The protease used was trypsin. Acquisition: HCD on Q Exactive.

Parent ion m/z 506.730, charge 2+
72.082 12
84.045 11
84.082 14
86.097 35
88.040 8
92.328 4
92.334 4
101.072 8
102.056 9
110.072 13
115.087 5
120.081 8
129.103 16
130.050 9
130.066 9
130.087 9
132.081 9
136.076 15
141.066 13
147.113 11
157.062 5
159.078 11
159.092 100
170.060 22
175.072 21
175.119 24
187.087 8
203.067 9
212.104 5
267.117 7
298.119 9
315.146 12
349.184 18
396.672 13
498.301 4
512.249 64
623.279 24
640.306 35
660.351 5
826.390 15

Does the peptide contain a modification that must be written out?
No modifications to list.

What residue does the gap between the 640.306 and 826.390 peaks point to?
The gap amounts to 186.084; the matching residue is tryptophan (W) at residue mass 186.079.

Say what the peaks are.
y1 at 175.119, y3 at 349.184, y4 at 512.249, y5 at 640.306, y6 at 826.390, y5-NH3 at 623.279, a2 at 159.078, internal SS-H2O at 157.062, internal SS at 175.072, internal WQ at 315.146, Q-NH3 immonium at 84.045, D immonium at 88.040, Q immonium at 101.072, Y immonium at 136.076, W immonium at 159.092

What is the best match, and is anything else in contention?
ADWQYSSR - confident, 99%

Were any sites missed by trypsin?
Zero.